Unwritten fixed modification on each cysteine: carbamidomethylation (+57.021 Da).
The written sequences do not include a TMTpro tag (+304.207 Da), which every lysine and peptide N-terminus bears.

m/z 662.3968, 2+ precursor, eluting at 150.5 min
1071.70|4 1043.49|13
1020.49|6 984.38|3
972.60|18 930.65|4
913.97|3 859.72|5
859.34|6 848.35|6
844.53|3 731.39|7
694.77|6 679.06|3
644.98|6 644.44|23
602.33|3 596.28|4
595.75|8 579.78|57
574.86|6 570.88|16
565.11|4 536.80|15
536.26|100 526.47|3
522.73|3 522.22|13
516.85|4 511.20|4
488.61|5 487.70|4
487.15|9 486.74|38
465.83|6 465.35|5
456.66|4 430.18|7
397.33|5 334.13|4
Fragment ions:
mz,ion
465.35,y4+
602.33,b3+
731.39,b4+
859.34,b5+
972.60,b6+
1071.70,b7+
334.13,y3-H2O+
930.65,y8-H2O+
First choice: ALLEQLVSF
ID confidence: 90%
Elemental formula: C56[13C]7H103N11[15N]2O17 | Monoisotopic mass: 1322.7770 Da | Share of listed intensity explained: 11% | Bonds covered: 5 of 8 | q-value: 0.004 | Species: Mus musculus | Specificity: one end was not made by the enzyme | Residues whose order the peaks leave open: A1-L3, S8-F9

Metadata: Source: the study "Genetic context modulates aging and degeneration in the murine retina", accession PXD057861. Species of origin: Mus musculus. Conditions of this sample: material: retina; mixed conditions: nine mouse strains at 4, 12 and 18 months, both sexes, plus pooled carrier channel. Digestion was done with trypsin. The peptide ions were fragmented by CID; the mass spectrometer was Orbitrap Eclipse. Fragments were measured at unit resolution, so match them within 0.5 m/z.